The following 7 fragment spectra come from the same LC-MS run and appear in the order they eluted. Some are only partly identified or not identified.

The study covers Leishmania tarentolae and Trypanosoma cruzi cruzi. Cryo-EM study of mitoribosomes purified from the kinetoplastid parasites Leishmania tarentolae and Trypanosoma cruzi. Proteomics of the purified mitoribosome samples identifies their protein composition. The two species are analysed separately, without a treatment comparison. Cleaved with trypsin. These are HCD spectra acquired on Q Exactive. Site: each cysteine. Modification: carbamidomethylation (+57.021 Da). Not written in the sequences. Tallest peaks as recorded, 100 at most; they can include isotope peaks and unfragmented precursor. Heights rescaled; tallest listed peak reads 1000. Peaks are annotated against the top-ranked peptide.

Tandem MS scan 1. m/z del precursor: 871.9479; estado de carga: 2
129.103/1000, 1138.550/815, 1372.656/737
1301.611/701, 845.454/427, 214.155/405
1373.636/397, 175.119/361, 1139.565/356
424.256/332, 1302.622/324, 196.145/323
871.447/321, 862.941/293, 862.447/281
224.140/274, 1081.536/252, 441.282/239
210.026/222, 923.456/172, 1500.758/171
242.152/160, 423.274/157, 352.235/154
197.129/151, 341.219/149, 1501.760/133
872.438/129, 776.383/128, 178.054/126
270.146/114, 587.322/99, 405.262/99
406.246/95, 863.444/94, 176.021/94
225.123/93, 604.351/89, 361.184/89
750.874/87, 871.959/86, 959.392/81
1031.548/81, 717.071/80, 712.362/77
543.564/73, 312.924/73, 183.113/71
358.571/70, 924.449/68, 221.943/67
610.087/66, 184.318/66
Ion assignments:
  175.119 y1 +R
  361.184 y3 +GE
  776.383 y7
  923.456 y8 +F
  1081.536 y10 +GT
  1138.550 y11 +G
  1301.611 y12 +Y
  1372.656 y13 +A
  1500.758 y14 +K
  750.874 y14^2+
  242.152 b2 +QL
  441.282 b4 +KA
  604.351 b5 +Y
  224.140 b2-H2O
  225.123 b2-NH3
  352.235 b3-H2O
  423.274 b4-H2O
  424.256 b4-NH3
  587.322 b5-NH3
  214.155 a2
  862.447 precursor-H2O^2+
  871.447 precursor^2+
  862.941 precursor-H2O^2+ isotope
  863.444 precursor-H2O^2+ 2nd isotope
  1302.622 y12 isotope
  1501.760 y14 isotope
First choice: QLKAYGGTFSQSIGER selected as M+1 (near certain)
Mods: none | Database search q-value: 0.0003 | Order taken from the database: Q1-L2, G7-T8, S10-I13, G14-E15

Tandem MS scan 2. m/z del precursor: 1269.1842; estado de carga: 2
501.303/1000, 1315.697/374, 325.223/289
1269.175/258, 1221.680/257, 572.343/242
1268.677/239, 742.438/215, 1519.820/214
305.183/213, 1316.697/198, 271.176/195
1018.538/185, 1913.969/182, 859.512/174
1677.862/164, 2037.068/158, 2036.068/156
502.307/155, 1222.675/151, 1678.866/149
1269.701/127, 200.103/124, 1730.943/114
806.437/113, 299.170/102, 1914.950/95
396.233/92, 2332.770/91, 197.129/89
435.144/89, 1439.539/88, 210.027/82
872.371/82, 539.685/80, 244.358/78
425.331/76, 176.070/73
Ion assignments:
  305.183 y3 +GTK
  501.303 y5 +PV
  572.343 y6 +A
  806.437 y8 +AY
  1018.538 y10 +PD
  1315.697 y13 +PVT
  1677.862 y17
  1913.969 y19 +HV
  200.103 b3 +AAG
  299.170 b4 +V
  396.233 b5 +P
  859.512 b9
  1221.680 b13
  1730.943 b18
  2036.068 b21 +AYA
  742.438 b8-H2O
  271.176 a4
  197.129 VP internal
  325.223 PVK internal
  502.307 y5 isotope
  1222.675 b13 isotope
  1316.697 y13 isotope
  1678.866 y17 isotope
  2037.068 b21 isotope
First choice: AAGVPVKHVSAGFPVTPDAYAPVGTK selected as M+1 (very likely)
Mods: none | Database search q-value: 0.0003 | Order taken from the database: A1-G3, V6-K7, H8-V9, S10-F13, P14-T16, P17-D18, A19-Y20, P22-V23, G24-K26

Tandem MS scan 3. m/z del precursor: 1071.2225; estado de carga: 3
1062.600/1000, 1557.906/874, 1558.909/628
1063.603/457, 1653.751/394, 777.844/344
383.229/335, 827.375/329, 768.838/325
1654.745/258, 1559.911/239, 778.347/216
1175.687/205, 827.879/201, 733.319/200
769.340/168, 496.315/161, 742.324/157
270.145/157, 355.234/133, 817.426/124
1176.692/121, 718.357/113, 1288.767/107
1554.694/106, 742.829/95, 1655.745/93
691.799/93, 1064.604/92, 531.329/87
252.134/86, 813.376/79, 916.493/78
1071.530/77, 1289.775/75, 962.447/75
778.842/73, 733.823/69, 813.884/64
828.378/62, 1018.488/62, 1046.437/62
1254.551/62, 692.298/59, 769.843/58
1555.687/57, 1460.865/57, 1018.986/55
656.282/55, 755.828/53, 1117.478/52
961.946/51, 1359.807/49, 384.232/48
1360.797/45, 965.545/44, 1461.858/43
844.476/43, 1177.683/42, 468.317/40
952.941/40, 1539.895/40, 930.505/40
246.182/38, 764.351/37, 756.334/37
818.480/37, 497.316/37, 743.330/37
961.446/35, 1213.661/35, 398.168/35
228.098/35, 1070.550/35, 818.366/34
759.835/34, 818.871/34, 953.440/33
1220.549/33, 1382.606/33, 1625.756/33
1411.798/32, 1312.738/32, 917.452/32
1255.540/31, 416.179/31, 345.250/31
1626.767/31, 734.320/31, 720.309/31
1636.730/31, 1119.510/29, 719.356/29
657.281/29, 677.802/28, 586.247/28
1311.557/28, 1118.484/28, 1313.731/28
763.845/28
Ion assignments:
  246.182 y2 +VK
  345.250 y3 +V
  531.329 y4 +W
  818.480 y7 +SSL
  965.545 y8 +F
  1062.600 y9 +P
  1175.687 y10 +I
  1288.767 y11 +I
  1359.807 y12 +A
  1460.865 y13 +T
  1557.906 y14 +P
  1046.437 b11
  1117.478 b12 +A
  1254.551 b13 +H
  1311.557 b14 +G
  656.282 b14^2+
  1382.606 b15 +A
  691.799 b15^2+
  742.324 b16^2+ +T
  1554.694 b17 +A
  777.844 b17^2+
  1653.751 b18 +V
  827.375 b18^2+
  961.946 b21^2+ +PTA
  1018.488 b22^2+ +I
  1539.895 y14-H2O
  228.098 b3-H2O
  416.179 b5-H2O
  733.319 b16-H2O^2+
  768.838 b17-H2O^2+
  818.366 b18-H2O^2+
  952.941 b21-H2O^2+
  1625.756 a18
  252.134 PTA-H2O internal
  270.145 PTA internal
  383.229 PTAI internal
  496.315 PTAII internal
  718.357 PFSSLW internal
  384.232 PTAI internal isotope
  497.316 PTAII internal isotope
  692.298 b15^2+ isotope
  719.356 PFSSLW internal isotope
  733.823 b16-H2O^2+ isotope
  734.320 b16-H2O^2+ 2nd isotope
  742.829 b16^2+ isotope
  743.330 b16^2+ 2nd isotope
  769.340 b17-H2O^2+ isotope
  769.843 b17-H2O^2+ 2nd isotope
  778.347 b17^2+ isotope
  778.842 b17^2+ 2nd isotope
  818.871 b18-H2O^2+ isotope
  827.879 b18^2+ isotope
  828.378 b18^2+ 2nd isotope
  953.440 b21-H2O^2+ isotope
  962.447 b21^2+ isotope
  1018.986 b22^2+ isotope
  1063.603 y9 isotope
  1064.604 y9 2nd isotope
  1118.484 b12 isotope
  1176.692 y10 isotope
  1289.775 y11 isotope
  1461.858 y13 isotope
  1555.687 b17 isotope
  1558.909 y14 isotope
  1559.911 y14 2nd isotope
  1626.767 a18 isotope
  1654.745 b18 isotope
  1655.745 b18 2nd isotope
First choice: ASSSTTSATHDAHGATAVPTAIIPFSSLWVVK selected as M+1 (near certain)
Mods: none | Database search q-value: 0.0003 | Order taken from the database: A1-D11, S26-L28, V31-K32

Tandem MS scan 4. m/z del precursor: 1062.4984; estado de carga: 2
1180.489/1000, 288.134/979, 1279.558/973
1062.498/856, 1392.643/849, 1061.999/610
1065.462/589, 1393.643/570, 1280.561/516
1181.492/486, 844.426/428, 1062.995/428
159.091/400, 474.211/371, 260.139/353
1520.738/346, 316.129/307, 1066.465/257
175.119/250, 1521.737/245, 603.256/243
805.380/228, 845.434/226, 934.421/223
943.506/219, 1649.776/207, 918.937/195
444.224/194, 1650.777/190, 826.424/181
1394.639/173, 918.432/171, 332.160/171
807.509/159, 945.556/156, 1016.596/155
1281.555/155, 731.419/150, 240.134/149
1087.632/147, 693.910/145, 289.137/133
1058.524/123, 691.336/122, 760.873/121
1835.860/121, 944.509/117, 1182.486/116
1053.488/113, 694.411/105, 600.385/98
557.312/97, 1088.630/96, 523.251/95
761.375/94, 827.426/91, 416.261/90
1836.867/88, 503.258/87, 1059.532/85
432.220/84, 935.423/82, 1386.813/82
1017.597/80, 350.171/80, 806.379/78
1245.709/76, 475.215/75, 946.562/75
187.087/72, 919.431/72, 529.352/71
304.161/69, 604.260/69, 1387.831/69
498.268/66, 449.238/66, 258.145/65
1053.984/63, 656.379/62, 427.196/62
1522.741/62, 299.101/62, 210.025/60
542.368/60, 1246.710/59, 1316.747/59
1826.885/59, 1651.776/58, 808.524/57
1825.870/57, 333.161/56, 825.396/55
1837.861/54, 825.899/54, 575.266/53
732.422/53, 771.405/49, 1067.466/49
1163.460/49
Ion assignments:
  175.119 y1 +R
  304.161 y2 +E
  432.220 y3 +Q
  503.258 y4 +A
  691.336 y6 +ST
  805.380 y7 +N
  934.421 y8 +E
  1065.462 y9 +M
  1180.489 y10 +D
  1279.558 y11 +V
  1392.643 y12 +L
  1520.738 y13 +K
  760.873 y13^2+
  1649.776 y14 +E
  825.396 y14^2+
  1835.860 y15 +W
  918.432 y15^2+
  288.134 b2 +TW
  474.211 b3 +W
  603.256 b4 +E
  943.506 b7 +KLV
  1058.524 b8 +D
  1163.460 y10-NH3
  826.424 b6-H2O
  260.139 a2
  575.266 a4
  1053.488 precursor-NH3^2+
  1061.999 precursor^2+
  240.134 EK-H2O internal
  258.145 EK internal
  316.129 WE internal
  444.224 WEK internal
  557.312 WEKL internal
  159.091 immonium W
  289.137 b2 isotope
  475.215 b3 isotope
  604.260 b4 isotope
  761.375 y13^2+ isotope
  806.379 y7 isotope
  825.899 y14^2+ isotope
  827.426 b6-H2O isotope
  918.937 y15^2+ isotope
  919.431 y15^2+ 2nd isotope
  935.423 y8 isotope
  944.509 b7 isotope
  1053.984 precursor-NH3^2+ isotope
  1059.532 b8 isotope
  1062.498 precursor^2+ isotope
  1062.995 precursor^2+ 2nd isotope
  1066.465 y9 isotope
  1067.466 y9 2nd isotope
  1181.492 y10 isotope
  1182.486 y10 2nd isotope
  1280.561 y11 isotope
  1281.555 y11 2nd isotope
  1393.643 y12 isotope
  1394.639 y12 2nd isotope
  1521.737 y13 isotope
  1522.741 y13 2nd isotope
  1650.777 y14 isotope
  1651.776 y14 2nd isotope
  1836.867 y15 isotope
  1837.861 y15 2nd isotope
First choice: TWWEKLVDMENSTAQER selected as M+1 (near certain)
Mods: none | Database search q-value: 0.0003 | Order taken from the database: T1-W2, S12-T13

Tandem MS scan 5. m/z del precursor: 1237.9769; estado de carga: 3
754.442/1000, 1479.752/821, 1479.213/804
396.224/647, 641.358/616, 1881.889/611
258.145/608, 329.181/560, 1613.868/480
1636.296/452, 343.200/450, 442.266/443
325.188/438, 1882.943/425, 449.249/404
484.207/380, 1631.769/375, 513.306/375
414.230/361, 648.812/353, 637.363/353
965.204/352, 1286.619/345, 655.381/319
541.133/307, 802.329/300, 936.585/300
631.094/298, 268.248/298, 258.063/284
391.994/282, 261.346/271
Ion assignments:
  1613.868 y15
  1479.213 y30^2+
  258.145 b3 +VSA
  329.181 b4 +A
  442.266 b5 +L
  513.306 b6 +A
  641.358 b7 +Q
  754.442 b8 +L
  343.200 SAAL internal
First choice: VSAALAQLPSLTDLATTGGTGGDALWSSPEERAAAGLR selected as M+1 (toss-up)

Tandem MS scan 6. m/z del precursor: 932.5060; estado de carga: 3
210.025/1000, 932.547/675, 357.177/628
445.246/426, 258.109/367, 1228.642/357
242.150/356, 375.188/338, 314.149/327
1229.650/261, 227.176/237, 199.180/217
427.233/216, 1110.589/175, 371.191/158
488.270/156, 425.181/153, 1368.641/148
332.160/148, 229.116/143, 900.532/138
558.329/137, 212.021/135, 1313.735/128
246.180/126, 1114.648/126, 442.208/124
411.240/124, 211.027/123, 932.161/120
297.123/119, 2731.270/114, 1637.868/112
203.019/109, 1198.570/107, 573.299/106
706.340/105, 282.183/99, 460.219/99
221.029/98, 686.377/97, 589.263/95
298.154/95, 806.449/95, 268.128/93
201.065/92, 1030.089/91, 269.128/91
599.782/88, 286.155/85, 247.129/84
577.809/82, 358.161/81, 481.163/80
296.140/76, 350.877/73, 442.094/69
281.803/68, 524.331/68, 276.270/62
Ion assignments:
  246.180 y2 +VK
  900.532 y9
  1114.648 y11 +TL
  1313.735 y14 +GAA
  1198.570 b11
  599.782 b11^2+
  1368.641 b13 +VA
  332.160 a3
  932.161 precursor^3+
First choice: DPFRGVNPDEAVALGAATLGGVLRGDVK selected as M+1 (toss-up)

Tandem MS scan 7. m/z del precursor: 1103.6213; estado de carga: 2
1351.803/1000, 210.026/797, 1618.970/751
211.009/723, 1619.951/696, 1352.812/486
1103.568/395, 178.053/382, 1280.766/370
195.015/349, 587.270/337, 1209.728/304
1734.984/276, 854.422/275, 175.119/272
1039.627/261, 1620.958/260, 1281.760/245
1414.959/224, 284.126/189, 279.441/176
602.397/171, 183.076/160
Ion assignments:
  175.119 y1 +R
  1039.627 y9
  1209.728 y11 +AV
  1280.766 y12 +A
  1351.803 y13 +A
  1618.970 y16 +PAV
  587.270 b6
  854.422 b9 +PAV
  284.126 DPA internal
  1281.760 y12 isotope
  1352.812 y13 isotope
First choice: IGEATDPAVAAAVLLQNISPVR selected as M+1 (very likely)
Mods: none | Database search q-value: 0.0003 | Order taken from the database: I1-D6, P7-V9, A12-V13, L14-V21